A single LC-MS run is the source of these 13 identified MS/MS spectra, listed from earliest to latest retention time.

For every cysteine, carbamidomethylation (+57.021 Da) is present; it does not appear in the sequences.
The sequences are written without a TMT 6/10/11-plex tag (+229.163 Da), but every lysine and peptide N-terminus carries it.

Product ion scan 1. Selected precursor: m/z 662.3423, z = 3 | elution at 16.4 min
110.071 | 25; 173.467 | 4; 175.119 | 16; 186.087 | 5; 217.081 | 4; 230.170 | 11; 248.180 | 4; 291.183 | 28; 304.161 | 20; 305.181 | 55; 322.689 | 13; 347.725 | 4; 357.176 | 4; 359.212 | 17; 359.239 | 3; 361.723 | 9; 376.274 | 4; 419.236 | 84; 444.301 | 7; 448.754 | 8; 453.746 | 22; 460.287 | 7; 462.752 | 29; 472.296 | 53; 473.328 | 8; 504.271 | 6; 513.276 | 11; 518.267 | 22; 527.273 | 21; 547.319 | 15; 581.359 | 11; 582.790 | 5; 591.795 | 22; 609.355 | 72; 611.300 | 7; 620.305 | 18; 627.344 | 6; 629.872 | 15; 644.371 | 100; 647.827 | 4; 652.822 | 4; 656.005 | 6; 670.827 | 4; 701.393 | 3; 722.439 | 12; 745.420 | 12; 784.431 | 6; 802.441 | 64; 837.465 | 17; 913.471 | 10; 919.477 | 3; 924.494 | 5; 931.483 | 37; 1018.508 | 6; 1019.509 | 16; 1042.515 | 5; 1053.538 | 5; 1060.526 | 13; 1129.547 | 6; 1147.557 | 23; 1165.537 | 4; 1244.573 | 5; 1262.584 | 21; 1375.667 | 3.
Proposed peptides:
1) EIHLDSEEGTPSTAIR at M+1 - 99%
Monoisotopic mass: 1983.0112 Da
Share of listed intensity explained: 85%
From protein: Negative regulator of the PHO system (CTHT_0026030, G0S6A2)
Residues: 40-55
Fragment assignments:
y6 644.371
b5^2 419.236
b3 609.355
y8 802.441
b3^2 305.181
b2 472.296
y9 931.483
b6^2 462.752
immonium H 110.071
y11 1147.557
b8^2 591.795
b7-18^2 518.267
b6-18^2 453.746
y12 1262.584
b7^2 527.273
b9^2 620.305
b1 359.212
b5 837.465
y1 175.119
y5 547.319
y10 1060.526
y6^2 322.689
b4 722.439
y7 745.420
a3 581.359
tag ion 230.170
y9-18 913.471
b4^2 361.723
a2 444.301
y4 460.287
b9-18^2 611.300
precursor-18^3 656.005
y8-18 784.431
y11-18 1129.547
y6-17 627.344
y12-18 1244.573
y10-18 1042.515
b8-18^2 582.790
b7 1053.538
b6 924.494
PSTA internal 357.176
b10^2 670.827
SE internal 217.081
y13 1375.667
y3 359.239

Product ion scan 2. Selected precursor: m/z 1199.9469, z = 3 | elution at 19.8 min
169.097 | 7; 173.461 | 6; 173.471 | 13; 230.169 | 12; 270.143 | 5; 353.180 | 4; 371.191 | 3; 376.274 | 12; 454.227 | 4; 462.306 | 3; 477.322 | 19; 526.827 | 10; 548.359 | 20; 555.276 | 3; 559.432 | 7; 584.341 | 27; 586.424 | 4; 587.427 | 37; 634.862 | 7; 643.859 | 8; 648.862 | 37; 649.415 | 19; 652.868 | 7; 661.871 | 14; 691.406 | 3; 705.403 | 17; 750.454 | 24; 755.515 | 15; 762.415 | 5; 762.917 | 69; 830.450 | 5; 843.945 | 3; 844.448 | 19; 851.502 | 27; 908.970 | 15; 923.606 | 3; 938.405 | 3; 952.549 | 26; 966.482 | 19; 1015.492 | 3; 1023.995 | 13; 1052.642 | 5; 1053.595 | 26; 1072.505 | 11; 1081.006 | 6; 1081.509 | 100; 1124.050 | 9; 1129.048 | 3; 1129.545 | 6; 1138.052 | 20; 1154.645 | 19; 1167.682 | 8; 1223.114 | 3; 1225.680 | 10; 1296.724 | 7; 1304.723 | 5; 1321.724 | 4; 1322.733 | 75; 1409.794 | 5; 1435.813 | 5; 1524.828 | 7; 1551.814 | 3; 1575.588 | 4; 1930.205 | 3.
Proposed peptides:
1) KPAPAEDEIDYEDDDLPATTTTTTATK at M+1 - 99%
Monoisotopic mass: 3595.8237 Da
Share of listed intensity explained: 87%
From protein: SAP domain-containing protein (CTHT_0068190, G0SH02)
Residues: 54-80
Fragment assignments:
b15^2 1081.509
y11 1322.733
b10^2 762.917
b8^2 648.862
b1 587.427
y6 851.502
b7^2 584.341
y7 952.549
y8 1053.595
y5 750.454
y3 548.359
b16^2 1138.052
y9 1154.645
b11^2 844.448
y2 477.322
b13^2 966.482
b9^2 705.403
b3 755.515
b12^2 908.970
y11^2 661.871
b14^2 1023.995
y1 376.274
tag ion 230.169
b15-18^2 1072.505
b6^2 526.827
y10 1225.680
b7 1167.682
b8 1296.724
b10 1524.828
a1 559.432
y11-18^2 652.868
PA internal 169.097
b16-17^2 1129.545
y12 1435.813
b9 1409.794
b6 1052.642
y11-18 1304.723
PAT internal 270.143
b5^2 462.306
b16-18^2 1129.048
b5 923.606
b14-17^2 1015.492
PATT internal 371.191

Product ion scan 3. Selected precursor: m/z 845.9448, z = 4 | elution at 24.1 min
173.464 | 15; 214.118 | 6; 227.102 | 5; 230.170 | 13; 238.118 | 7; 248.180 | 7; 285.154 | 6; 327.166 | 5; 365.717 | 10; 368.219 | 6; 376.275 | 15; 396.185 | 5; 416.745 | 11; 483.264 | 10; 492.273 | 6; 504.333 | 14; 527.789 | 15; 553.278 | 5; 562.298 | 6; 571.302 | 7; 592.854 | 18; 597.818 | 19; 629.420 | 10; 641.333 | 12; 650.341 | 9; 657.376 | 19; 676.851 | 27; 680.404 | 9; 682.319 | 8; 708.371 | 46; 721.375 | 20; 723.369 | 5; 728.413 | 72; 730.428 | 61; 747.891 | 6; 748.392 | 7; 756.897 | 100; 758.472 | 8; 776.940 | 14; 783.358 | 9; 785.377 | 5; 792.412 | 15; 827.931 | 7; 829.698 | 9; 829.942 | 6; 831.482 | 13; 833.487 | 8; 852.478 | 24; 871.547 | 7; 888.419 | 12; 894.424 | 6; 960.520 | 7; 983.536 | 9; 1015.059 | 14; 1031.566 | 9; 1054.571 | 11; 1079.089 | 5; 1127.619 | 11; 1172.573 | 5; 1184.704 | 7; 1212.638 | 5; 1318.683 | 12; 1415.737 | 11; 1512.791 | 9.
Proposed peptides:
1) TSPAAAPSAASASAAAAAAAAPPPFNETPEQK at M+1 - 99%
Monoisotopic mass: 3378.7461 Da
Share of listed intensity explained: 57%
From protein: Cytochrome oxidase c assembly-domain-containing protein (CTHT_0044980, G0S990)
Residues: 48-79
Fragment assignments:
y11^2 756.897
b6 728.413
y4 730.428
y10^2 708.371
b5 657.376
y1 376.275
y12^2 792.412
y2 504.333
y5 831.482
tag ion 230.170
y9 1318.683
y10 1415.737
b10 1054.571
y4^2 365.717
b9 983.536
b16 1512.791
PPPFNE internal 682.319
y11-18^2 13C 748.392
y6 960.520
y13^2 827.931
y11-18^2 747.891
AAA internal 214.118
AAAA internal 285.154
SPAA internal 327.166
PE internal 227.102
b12 1212.638
PPPFN internal 553.278

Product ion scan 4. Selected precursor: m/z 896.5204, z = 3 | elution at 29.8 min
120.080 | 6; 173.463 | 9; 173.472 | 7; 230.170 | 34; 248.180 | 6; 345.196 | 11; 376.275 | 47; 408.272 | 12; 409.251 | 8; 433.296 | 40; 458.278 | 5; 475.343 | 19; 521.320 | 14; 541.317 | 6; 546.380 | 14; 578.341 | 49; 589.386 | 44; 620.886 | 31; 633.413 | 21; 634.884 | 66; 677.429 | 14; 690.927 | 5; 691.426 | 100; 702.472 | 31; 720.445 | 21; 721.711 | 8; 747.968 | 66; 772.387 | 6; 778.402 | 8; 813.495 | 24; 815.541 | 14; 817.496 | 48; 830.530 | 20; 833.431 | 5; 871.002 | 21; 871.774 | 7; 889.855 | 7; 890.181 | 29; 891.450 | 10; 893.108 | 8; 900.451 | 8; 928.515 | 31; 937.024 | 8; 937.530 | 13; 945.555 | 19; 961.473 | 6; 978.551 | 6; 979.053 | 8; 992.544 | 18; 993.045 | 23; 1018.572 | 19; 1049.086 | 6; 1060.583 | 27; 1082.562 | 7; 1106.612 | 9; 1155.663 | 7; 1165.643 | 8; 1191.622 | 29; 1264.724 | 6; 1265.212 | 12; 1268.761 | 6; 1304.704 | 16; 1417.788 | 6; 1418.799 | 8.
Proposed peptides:
1) DIKPENILLMDDQLNVK at M+2 - 99%
Monoisotopic mass: 2684.5391 Da
Share of listed intensity explained: 66%
From protein: Uncharacterized protein (CTHT_0054330, G0SBP7)
Residues: 405-421
Fragment assignments:
b8^2 691.426
b9^2 747.968
b7^2 634.884
b6^2 578.341
y1 376.275
y3 589.386
tag ion 230.170
b12^2 928.515
y4 702.472
precursor-17^3 890.181
y8 1191.622
y7 1060.583
b10^2 813.495
b13^2 13C 993.045
b11^2 871.002
y5 830.530
y6 945.555
y2 475.343
b13^2 992.544
y9 1304.704
b5^2 521.320
b3 815.541
b3^2 408.272
b1 345.196
y10 13C 1418.799
precursor-18^3 889.855
y10 1417.788
b14^2 1049.086
b7 1268.761
b2 458.278

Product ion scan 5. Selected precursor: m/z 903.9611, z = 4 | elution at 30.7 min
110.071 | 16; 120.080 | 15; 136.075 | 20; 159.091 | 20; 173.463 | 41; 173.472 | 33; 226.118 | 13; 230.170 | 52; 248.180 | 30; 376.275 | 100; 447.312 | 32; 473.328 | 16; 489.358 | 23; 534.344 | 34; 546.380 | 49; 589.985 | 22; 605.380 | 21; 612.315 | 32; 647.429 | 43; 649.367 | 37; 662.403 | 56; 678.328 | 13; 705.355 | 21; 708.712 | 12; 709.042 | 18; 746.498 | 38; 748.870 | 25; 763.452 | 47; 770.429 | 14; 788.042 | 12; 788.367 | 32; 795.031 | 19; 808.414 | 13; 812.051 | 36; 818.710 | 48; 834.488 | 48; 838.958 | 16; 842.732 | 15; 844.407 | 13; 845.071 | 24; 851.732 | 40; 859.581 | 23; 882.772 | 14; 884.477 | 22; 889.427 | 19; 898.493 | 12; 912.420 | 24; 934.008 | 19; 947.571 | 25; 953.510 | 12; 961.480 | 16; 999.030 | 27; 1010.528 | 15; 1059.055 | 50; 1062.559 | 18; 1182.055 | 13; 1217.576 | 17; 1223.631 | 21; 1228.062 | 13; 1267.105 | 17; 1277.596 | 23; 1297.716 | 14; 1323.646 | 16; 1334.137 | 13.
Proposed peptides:
1) RPFEYATEWSPDDIHTADAVILATGASAK with a sodium ion in place of a proton (+21.982 Da) (unlocalised) - 90%
From protein: thioredoxin-disulfide reductase (NADPH) (CTHT_0059240, G0SD78)
Residues: 457-485
Fragment assignments:
y1 376.275
y5 662.403
tag ion 230.170
y19^2 1059.055
y7 834.488
b19^3 818.710
y6 763.452
b20^3 851.732
y3 534.344
b8^2 612.315
y2 447.312
y8 947.571
b10^2 748.870
b13^2 912.420
y4 605.380
b9^2 705.355
b8 1223.631
immonium W 159.091
immonium Y 136.075
b21^3 889.427
b18^3 795.031
immonium H 110.071
y15^2 838.958
y18^2 1010.528
immonium F 120.080
y14^2 770.429

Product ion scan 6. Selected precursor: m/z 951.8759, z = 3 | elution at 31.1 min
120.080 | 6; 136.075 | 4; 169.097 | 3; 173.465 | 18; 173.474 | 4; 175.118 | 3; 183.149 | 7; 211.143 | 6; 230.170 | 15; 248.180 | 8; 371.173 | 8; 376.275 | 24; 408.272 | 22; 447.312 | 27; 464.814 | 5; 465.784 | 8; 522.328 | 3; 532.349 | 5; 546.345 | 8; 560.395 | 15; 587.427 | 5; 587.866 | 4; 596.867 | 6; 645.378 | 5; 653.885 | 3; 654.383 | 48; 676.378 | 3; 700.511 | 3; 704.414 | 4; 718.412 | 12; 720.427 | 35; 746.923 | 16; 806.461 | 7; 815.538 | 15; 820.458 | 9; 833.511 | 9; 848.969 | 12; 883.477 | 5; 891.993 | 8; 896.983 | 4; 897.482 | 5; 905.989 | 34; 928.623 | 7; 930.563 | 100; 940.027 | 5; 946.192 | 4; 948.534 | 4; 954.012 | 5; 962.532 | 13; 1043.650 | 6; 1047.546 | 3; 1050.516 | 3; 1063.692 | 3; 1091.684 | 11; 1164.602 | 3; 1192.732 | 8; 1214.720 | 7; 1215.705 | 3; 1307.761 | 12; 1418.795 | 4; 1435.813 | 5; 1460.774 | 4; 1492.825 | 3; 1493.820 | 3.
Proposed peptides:
1) KIDLYTN(deam)QGFGNLPICIAK - 98%
Monoisotopic mass: 2852.6079 Da
Share of listed intensity explained: 85%
From protein: C-1-tetrahydrofolate synthase, cytoplasmic (CTHT_0045900, G0S9H4)
Residues: 987-1005
Fragment assignments:
y6 930.563
b7^2 654.383
y4 720.427
b12^2 905.989
y2 447.312
y1 376.275
b3^2 408.272
b9^2 746.923
b3 815.538
tag ion 230.170
y3 560.395
b13^2 962.532
b11^2 848.969
b8^2 718.412
b7 1307.761
b5 1091.684
y5 833.511
b10^2 820.458
b6 1192.732
PIC internal 371.173
y6^2 465.784
b5^2 546.345
LP-28 internal 183.149
b4 928.623
y9 1214.720
y7 1043.650
LP internal 211.143
immonium F 120.080
b6^2 596.867
b4^2 464.814
b8 1435.813
b13-17^2 954.012
b12-17^2 897.482
b1 587.427
b7-18^2 645.378
precursor-17^3 946.192
b12-18^2 896.983
b6-18^2 587.866
y11 1418.795
immonium Y 136.075
b9 13C 1493.820
y7^2 522.328
b9 1492.825
a5 1063.692
b2 700.511

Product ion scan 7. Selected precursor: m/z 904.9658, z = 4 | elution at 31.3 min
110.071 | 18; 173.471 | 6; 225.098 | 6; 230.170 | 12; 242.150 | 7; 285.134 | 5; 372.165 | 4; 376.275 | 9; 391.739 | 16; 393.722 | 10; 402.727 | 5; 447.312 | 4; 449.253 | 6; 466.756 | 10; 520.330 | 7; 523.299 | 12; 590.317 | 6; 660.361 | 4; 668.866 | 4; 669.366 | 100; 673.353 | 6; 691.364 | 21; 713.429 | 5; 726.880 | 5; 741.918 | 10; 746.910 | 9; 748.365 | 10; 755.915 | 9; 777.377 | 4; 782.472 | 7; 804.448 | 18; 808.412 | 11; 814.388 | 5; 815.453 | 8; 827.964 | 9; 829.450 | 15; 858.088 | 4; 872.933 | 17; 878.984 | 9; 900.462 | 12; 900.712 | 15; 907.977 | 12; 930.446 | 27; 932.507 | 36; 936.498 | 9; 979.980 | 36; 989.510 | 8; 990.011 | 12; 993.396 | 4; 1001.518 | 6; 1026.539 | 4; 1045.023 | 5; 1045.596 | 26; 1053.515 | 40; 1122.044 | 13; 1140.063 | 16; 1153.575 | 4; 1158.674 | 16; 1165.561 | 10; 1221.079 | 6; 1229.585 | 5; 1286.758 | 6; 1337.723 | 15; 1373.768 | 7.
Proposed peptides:
1) SCLTIQLIQSHFVDEYDPTIEDSYRK at M+1 - 99%
Monoisotopic mass: 3614.8332 Da
Share of listed intensity explained: 80%
From protein: Ras-like protein (CTHT_0039070, G0S3W0)
Residues: 22-47
Fragment assignments:
y9^2 669.366
y15^2 1053.515
b6 932.507
y14^2 979.980
y13^2 930.446
b7 1045.596
b4 691.364
b5 804.448
immonium H 110.071
y12^2 872.933
b8 1158.674
y4^2 391.739
b17^2 1140.063
y9 1337.723
precursor-17^4 13C 900.712
b12^2 829.450
y16^2 1122.044
tag ion 230.170
precursor-17^4 900.462
y11^2 808.412
y17^2 1165.561
y16^3 748.365
b13^2 878.984
b14^2 936.498
b11^2 755.915
y1 376.275
b11-18^2 746.910
y4 782.472
IQ internal 242.150
b10 1373.768
y5^2 449.253
b3 590.317
y18-17^2 1221.079
b4-18 673.353
SH internal 225.098
y18^2 1229.585
y10^2 726.880
HF internal 285.134
y17^3 777.377
y6 1026.539
SHF internal 372.165
y9-18^2 660.361

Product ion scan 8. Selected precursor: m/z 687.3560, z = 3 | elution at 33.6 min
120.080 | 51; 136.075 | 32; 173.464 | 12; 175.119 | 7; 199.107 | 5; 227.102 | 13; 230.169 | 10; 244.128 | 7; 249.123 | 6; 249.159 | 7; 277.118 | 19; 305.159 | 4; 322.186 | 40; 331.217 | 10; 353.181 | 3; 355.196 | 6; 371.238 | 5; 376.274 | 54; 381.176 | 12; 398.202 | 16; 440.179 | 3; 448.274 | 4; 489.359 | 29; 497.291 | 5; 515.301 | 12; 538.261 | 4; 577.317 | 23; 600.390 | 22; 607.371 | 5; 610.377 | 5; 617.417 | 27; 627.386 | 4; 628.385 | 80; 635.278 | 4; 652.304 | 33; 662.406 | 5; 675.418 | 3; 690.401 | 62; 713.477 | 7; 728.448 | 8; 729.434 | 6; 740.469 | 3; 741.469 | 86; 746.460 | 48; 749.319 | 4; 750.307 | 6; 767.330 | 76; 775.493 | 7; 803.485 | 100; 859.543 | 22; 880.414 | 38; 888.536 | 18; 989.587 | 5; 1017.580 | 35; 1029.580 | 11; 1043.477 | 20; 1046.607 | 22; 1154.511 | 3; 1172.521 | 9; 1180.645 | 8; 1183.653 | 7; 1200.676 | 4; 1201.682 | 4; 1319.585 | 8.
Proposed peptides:
1) TPSLIFEYIN(deam)NTDFR - 99%
Monoisotopic mass: 2059.0465 Da
Share of listed intensity explained: 55%
From protein: Casein kinase II subunit alpha (CTHT_0060510, G0SF20)
Residues: 192-206
Fragment assignments:
b5 741.469
b4 628.385
y6 767.330
immonium F 120.080
y2 322.186
y7 880.414
b7 1017.580
y5 652.304
immonium Y 136.075
a4 600.390
y8 1043.477
FE internal 277.118
b6 888.536
b3 515.301
b1 331.217
tag ion 230.169
y9 1172.521
b8 1180.645
y10 1319.585
a5 713.477
y1 175.119
y6-17 750.307
FE-28 internal 249.123
a7 989.587
b3-18 497.291
b4-18 610.377
y5-17 635.278
y4 538.261
y6-18 749.319
y2-17 305.159
y9-18 1154.511
FEY internal 440.179

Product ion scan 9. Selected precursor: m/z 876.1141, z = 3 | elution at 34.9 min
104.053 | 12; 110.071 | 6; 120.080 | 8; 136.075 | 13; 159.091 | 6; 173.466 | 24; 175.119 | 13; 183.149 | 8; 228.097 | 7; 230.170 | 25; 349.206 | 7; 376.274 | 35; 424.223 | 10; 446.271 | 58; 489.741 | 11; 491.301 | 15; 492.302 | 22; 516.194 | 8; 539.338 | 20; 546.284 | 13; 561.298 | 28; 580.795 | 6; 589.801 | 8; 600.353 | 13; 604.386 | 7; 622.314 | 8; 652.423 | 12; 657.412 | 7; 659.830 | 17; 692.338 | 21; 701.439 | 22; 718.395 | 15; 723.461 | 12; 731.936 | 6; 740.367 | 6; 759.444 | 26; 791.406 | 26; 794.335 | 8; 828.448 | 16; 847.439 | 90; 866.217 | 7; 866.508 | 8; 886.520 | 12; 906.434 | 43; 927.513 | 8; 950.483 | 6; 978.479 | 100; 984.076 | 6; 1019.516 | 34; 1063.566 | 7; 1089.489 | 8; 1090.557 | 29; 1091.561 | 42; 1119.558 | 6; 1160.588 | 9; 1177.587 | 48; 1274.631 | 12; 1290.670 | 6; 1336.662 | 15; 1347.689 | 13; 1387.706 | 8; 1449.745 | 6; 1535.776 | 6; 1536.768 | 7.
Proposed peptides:
1) VYPEEMISTGISAIDVMN(deam)SIAR - 90%
Monoisotopic mass: 2625.3233 Da
Share of listed intensity explained: 62%
From protein: Vacuolar proton pump subunit B (CTHT_0005300, G0RY39)
Residues: 135-156
Fragment assignments:
b6 978.479
b5 847.439
y4 446.271
y11 1177.587
y8 906.434
b7 1091.561
y9 1019.516
y10 1090.557
y5 561.298
y7 791.406
tag ion 230.170
b2 492.302
y6 692.338
b10 1336.662
b4 718.395
y1 175.119
immonium Y 136.075
y13 1347.689
immonium M 104.053
b8-18 1160.588
b12 1536.768
a7 1063.566
y12 1290.670
b11 1449.745
y15 1535.776
a6 950.483

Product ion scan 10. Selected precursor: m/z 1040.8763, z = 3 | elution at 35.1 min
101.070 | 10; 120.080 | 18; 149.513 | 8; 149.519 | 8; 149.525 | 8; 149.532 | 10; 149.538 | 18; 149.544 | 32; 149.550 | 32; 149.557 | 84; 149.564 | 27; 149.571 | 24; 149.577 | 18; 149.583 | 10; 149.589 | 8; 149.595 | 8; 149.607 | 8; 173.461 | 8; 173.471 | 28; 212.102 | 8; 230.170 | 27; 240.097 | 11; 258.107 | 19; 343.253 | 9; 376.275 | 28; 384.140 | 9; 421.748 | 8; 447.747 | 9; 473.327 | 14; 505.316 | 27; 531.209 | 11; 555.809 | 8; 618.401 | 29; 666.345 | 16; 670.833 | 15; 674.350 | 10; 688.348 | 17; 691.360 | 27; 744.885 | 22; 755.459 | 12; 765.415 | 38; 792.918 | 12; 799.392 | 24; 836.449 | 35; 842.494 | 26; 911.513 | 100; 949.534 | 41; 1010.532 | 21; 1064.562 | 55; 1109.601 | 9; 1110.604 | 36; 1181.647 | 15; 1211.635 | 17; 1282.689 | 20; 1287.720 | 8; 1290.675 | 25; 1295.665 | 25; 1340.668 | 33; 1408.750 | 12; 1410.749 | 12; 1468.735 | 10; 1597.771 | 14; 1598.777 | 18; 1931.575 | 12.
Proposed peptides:
1) LCYVALDFEQEIQTAAQS(-h2o)SHLEK - 90%
Monoisotopic mass: 3119.6003 Da
Share of listed intensity explained: 53%
From protein: Actin (CTHT_0062070, G0SE15)
Residues: 216-238
Fragment assignments:
y6 911.513
b7 1064.562
b6 949.534
b4 765.415
y8 1110.604
b5 836.449
b9 1340.668
y3 618.401
y1 376.275
tag ion 230.170
y2 505.316
y5 842.494
y10 1282.689
EQ internal 258.107
immonium F 120.080
b11 13C 1598.777
b8 1211.635
b3 666.345
y9 1181.647
b11 1597.771
y11 1410.749
y4 755.459
EQ-18 internal 240.097
b10 1468.735
immonium Q 101.070
y6-17^2 447.747
b1 343.253
y8^2 555.809
y5^2 421.748

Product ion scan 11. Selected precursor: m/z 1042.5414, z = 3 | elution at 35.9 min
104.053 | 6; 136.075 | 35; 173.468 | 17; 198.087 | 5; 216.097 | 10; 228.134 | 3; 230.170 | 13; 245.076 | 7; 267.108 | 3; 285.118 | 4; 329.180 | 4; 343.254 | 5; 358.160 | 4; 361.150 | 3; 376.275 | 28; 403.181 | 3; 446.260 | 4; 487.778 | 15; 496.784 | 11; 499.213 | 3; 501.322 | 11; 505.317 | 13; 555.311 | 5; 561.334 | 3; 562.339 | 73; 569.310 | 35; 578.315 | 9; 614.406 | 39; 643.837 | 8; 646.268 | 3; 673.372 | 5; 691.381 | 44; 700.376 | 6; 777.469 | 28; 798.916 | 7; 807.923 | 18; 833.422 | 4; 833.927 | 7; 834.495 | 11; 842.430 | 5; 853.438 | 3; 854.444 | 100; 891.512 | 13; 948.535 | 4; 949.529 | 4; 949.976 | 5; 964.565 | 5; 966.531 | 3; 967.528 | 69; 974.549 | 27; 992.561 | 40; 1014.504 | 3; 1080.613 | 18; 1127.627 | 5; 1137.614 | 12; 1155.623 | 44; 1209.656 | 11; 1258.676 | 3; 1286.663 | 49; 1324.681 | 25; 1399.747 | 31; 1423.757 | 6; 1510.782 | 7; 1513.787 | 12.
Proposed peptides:
1) LSAIYGGTYMLNTSVDEIIYEGEK at M+1 - 99%
Monoisotopic mass: 3123.6092 Da
Share of listed intensity explained: 81%
From protein: Rab GDP dissociation inhibitor (CTHT_0029670, G0S8F2)
Residues: 253-276
Fragment assignments:
y5 854.444
y3 562.339
y6 967.528
b10 1286.663
y4 691.381
b9 1155.623
b8 992.561
b4 614.406
immonium Y 136.075
b11 1399.747
b5 777.469
y1 376.275
b8-18 974.549
y9 1324.681
y7 1080.613
tag ion 230.170
b7 891.512
y2 505.317
b9-18 1137.614
b12 1513.787
b6 834.495
b3 501.322
y8 1209.656
NT internal 216.097
y11 1510.782
DE internal 245.076
immonium M 104.053
y10 1423.757
b1 343.254
y4-18 673.372
NT-18 internal 198.087
a8 964.565
a9 1127.627
LNT internal 329.180
DEI internal 358.160
a10 1258.676
LN internal 228.134
TSVD internal 403.181

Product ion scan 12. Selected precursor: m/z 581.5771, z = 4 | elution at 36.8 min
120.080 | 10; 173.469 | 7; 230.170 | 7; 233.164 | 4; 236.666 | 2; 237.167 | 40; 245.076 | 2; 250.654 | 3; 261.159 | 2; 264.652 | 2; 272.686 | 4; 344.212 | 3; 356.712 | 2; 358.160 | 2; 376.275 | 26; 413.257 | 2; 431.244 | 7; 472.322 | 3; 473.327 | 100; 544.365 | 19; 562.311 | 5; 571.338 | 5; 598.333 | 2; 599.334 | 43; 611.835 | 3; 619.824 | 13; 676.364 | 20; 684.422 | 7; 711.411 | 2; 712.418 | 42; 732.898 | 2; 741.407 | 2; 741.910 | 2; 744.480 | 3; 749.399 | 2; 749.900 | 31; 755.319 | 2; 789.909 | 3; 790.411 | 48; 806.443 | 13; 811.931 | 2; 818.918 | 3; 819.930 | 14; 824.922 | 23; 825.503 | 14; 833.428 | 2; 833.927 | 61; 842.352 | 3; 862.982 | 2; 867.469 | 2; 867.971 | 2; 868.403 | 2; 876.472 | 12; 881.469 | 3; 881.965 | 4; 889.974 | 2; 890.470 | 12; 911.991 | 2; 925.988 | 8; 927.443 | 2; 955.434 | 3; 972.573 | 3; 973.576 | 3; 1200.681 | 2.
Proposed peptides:
1) NSPAIIFIDEIDSIAPK with a sodium ion in place of a proton (+21.982 Da) (unlocalised) - 90%
From protein: Putative cell division control protein (CTHT_0027280, G0S6Y2)
Residues: 312-328
Fragment assignments:
y2 473.327
b4 599.334
b5 712.418
y2^2 237.167
y11^2 749.900
y1 376.275
y10^2 676.364
y3 544.365
b6 825.503
y12^2 806.443
y9^2 619.824
immonium F 120.080
b2 431.244
a5 684.422
tag ion 230.170
y8^2 562.311
a4 571.338
y3^2 272.686
IF-28 internal 233.164
b7 13C 973.576
b1 344.212
y5 744.480
b7 972.573
IF internal 261.159
b9 1200.681
y13^2 862.982

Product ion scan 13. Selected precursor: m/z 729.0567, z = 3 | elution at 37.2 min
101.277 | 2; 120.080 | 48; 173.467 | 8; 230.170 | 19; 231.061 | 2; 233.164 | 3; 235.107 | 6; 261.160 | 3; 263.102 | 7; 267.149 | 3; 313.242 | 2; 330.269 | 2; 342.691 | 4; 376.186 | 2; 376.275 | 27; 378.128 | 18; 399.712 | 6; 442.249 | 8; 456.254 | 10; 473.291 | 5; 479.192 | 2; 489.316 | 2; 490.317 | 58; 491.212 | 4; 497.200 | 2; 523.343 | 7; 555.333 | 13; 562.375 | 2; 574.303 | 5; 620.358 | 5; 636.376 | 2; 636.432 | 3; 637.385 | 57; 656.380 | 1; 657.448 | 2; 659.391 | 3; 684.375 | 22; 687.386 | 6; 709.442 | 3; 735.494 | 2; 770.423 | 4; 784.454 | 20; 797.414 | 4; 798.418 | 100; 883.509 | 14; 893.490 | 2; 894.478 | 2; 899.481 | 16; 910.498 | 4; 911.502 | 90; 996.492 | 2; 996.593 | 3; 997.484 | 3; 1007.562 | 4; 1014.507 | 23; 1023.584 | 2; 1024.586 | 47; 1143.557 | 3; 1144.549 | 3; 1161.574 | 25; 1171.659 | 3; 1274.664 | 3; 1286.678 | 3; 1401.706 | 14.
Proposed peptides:
1) PDLENLLFDDFFNK - 99%
Monoisotopic mass: 2184.1509 Da
Share of listed intensity explained: 89%
From protein: 6-phosphogluconate dehydrogenase, decarboxylating (CTHT_0060270, G0SEZ8)
Residues: 422-435
Fragment assignments:
b5 798.418
b6 911.502
y2 490.317
y3 637.385
immonium F 120.080
b7 1024.586
y1 376.275
y7 1161.574
y6 1014.507
b4 684.375
y4 784.454
tag ion 230.170
FDD internal 378.128
y5 899.481
a6 883.509
b10 1401.706
b3 555.333
b2 442.249
FD internal 263.102
FD-28 internal 235.107
y2-17 473.291
y3-17 620.358
a5 770.423
LFDD internal 491.212
b7-17 1007.562
a7 996.593
LF-28 internal 233.164
b9 1286.678
y7-17 1144.549
b8 1171.659
y7-18 1143.557
LF internal 261.160
y8 1274.664
y6-17 997.484
LFD internal 376.186
y6-18 996.492
DD internal 231.061
b6-17 894.478
b6-18 893.490
a4 656.380

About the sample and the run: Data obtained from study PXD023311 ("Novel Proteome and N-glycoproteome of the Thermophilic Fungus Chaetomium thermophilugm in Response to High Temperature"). The analysed material came from Thermochaetoides thermophila. The protease used was trypsin. These are HCD spectra acquired on Q Exactive Plus.